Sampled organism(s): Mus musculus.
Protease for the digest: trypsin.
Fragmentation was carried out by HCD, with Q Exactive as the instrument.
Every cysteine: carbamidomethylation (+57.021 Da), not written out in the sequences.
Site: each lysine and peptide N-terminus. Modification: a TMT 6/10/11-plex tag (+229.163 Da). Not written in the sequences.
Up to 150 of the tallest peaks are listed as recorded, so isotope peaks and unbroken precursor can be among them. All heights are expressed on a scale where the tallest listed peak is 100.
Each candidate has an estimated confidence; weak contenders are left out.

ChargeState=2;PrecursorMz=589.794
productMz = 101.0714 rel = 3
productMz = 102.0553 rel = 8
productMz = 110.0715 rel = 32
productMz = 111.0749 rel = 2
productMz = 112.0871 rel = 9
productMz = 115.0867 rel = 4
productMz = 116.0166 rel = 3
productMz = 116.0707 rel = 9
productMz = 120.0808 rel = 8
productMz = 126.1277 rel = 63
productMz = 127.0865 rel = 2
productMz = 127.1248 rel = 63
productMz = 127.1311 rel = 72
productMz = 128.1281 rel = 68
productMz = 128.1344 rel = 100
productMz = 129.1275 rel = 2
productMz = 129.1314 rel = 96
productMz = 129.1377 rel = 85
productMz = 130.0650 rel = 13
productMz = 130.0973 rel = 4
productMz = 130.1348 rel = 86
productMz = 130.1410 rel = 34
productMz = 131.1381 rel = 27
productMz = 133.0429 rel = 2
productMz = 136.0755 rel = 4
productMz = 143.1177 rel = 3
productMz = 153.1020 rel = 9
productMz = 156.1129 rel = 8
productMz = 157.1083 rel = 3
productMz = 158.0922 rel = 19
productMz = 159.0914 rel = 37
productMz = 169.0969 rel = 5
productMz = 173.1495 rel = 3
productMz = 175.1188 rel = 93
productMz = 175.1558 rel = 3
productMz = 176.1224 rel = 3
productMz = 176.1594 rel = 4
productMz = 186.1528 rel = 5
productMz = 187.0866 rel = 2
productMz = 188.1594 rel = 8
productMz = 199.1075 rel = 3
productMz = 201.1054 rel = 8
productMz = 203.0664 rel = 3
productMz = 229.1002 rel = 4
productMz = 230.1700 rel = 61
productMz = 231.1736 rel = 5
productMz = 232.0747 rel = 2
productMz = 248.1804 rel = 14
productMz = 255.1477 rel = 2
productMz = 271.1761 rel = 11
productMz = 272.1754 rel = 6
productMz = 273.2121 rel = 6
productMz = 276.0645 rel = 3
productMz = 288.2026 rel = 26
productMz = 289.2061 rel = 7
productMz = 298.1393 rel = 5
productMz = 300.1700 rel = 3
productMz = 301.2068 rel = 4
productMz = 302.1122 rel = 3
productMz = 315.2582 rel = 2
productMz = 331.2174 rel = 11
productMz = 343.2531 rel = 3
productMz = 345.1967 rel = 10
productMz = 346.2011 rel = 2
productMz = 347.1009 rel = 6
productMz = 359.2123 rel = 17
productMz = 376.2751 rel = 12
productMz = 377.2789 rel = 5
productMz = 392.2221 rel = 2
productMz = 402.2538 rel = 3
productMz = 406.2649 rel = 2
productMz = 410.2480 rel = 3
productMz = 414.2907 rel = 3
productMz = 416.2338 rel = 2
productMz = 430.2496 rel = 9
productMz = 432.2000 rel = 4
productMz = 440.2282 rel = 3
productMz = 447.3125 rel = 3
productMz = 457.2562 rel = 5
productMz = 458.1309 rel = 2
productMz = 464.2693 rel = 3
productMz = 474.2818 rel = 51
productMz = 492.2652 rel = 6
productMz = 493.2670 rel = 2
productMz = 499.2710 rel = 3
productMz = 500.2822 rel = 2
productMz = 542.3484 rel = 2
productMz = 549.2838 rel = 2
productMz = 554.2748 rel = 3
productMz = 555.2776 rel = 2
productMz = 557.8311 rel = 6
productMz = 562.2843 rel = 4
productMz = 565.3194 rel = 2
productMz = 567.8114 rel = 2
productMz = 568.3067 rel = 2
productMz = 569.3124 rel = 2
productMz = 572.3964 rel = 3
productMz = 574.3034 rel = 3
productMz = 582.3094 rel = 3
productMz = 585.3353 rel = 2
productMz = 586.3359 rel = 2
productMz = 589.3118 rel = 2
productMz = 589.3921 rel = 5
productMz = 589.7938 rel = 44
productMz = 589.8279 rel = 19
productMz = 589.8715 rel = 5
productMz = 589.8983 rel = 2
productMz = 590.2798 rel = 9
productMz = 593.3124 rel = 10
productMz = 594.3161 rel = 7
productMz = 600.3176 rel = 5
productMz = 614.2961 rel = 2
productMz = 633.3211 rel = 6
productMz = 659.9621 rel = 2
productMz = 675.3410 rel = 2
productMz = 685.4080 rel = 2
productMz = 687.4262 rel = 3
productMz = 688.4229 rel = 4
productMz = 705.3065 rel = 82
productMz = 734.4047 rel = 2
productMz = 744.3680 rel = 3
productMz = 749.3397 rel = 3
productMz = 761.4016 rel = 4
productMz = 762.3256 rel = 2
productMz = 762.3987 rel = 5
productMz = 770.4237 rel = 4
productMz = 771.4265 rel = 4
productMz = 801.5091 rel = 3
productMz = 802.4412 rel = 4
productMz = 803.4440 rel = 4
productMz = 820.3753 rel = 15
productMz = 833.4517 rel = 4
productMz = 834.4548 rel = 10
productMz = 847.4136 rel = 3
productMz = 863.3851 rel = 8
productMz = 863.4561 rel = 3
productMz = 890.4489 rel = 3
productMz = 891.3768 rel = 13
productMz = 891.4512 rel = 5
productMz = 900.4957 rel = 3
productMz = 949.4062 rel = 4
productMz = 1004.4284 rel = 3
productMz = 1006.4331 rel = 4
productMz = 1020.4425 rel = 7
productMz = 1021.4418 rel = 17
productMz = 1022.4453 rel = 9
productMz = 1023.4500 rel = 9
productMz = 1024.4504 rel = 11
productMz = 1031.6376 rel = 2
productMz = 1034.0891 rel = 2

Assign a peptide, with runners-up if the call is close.
EACDWLR (high, 95%)

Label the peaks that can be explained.
- reporter ion, 128.13
- reporter ion, 129.13
- y1, 175.12
- reporter ion, 130.13
- reporter ion, 129.14
- b4, 705.31
- reporter ion, 127.13
- reporter ion, 128.13
- reporter ion, 126.13
- reporter ion, 127.12
- cleaved tag, 230.17
- y3, 474.28
- p++, 589.79
- W immonium, 159.09
- reporter ion, 130.14
- reporter ion, 131.14
- y2, 288.20
- y1-NH3, 158.09
- b1, 359.21
- y6, 820.38
- y2-NH3, 271.18
- a1, 331.22
- b2, 430.25
- R-NH3 immonium, 112.09
- E immonium, 102.06
- y2 isotope, 289.21
- internal-WL-CO, 272.18
- internal-ACD, 347.10
- cleaved tag isotope, 231.17
- y3-NH3, 457.26
- a3, 562.28
- y1-H2O, 157.11
- internal-CD, 276.06
- a2, 402.25
- y5, 749.34
- y1 isotope, 176.12
- internal-DW, 302.11
- internal-WL, 300.17
- reporter ion, 129.13
- C(cam) immonium, 133.04
- internal-AC, 232.07

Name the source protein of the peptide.
Rho GTPase-activating protein 7 (Dlc1, Q9R0Z9), residues 18 to 24; the same sequence is also encoded elsewhere (other genes: 1).

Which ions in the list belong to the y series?
y1, y2, y3, y5 and y6.

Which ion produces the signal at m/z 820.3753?
m/z 820.3753 corresponds to y6, i.e. the last 6 residues (ACDWLR), charge 1+.

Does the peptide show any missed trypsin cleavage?
It has none.